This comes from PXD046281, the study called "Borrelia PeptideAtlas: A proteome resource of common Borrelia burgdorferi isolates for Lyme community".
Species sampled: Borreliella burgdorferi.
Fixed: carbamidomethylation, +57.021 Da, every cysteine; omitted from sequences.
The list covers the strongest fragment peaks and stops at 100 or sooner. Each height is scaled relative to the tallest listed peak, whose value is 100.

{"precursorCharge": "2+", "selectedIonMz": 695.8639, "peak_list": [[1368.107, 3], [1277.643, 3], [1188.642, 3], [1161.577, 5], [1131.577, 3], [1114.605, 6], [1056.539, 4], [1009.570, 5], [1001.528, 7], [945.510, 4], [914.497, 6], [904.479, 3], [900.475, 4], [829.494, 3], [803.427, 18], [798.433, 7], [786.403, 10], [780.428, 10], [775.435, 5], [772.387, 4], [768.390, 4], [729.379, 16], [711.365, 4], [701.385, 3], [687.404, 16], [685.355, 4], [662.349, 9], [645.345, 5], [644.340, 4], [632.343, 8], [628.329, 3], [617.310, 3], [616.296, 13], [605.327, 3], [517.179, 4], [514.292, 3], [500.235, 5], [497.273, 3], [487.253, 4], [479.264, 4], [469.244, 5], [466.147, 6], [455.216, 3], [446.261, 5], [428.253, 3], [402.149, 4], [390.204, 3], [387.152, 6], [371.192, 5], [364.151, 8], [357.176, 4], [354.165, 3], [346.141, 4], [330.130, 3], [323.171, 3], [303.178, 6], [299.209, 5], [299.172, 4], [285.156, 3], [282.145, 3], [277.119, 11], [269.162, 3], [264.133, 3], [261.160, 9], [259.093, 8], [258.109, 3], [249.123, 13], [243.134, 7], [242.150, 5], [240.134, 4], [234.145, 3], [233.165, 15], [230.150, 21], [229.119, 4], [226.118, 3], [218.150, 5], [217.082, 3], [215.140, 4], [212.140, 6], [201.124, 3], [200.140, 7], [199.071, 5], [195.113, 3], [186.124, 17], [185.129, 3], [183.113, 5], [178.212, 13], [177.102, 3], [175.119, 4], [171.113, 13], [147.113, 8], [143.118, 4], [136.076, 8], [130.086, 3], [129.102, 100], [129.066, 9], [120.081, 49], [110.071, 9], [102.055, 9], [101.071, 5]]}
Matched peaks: -
Best hit: no reliable match
Neutral mass: 1389.713 Da